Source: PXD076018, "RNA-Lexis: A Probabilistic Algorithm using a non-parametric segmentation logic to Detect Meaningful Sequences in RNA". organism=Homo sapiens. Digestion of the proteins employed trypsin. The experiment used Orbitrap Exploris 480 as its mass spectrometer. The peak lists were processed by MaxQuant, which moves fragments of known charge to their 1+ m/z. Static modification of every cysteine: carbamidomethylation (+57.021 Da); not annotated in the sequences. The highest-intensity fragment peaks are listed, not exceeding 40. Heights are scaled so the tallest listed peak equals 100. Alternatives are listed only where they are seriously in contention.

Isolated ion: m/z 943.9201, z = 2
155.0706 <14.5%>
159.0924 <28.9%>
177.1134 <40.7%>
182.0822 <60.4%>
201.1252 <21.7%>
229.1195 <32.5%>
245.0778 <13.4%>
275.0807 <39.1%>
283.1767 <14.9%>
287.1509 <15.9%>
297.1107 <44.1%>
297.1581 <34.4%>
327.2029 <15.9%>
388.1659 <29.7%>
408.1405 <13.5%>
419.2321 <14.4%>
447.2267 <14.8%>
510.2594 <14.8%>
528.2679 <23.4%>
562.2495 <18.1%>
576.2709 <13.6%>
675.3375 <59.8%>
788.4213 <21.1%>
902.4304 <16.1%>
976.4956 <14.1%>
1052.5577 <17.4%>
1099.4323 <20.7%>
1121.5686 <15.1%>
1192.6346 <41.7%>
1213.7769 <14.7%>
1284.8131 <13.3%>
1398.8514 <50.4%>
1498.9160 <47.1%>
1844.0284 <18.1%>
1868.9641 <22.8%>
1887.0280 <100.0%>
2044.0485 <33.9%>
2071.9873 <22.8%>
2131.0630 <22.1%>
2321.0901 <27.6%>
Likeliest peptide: EVIDAFISEN(deam)GWVEDY
Match probability: 85%
Other possibilities: another sequence or form (confidence 15%)
Modified residues: deamidation on N10
Matched intensity: 34%
Bond coverage: 6 of 15
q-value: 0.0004
Source protein: E3 ubiquitin-protein ligase CHIP (STUB1, Q9UNE7)
Position in protein: 288-303
Neutral mass: 1885.826 Da
Residues the ladder does not order: E1-V2, I3-A5, S8-E14
Annotation:
182.0822  y1
675.3375  b6
297.1107  y2
229.1195  b2
159.0924  imm. W
528.2679  b5
201.1252  a2
788.4213  b7
1099.4323  y9
447.2267  internal-IDAF
510.2594  b5-H2O
419.2321  internal-AFIS
408.1405  y3-H2O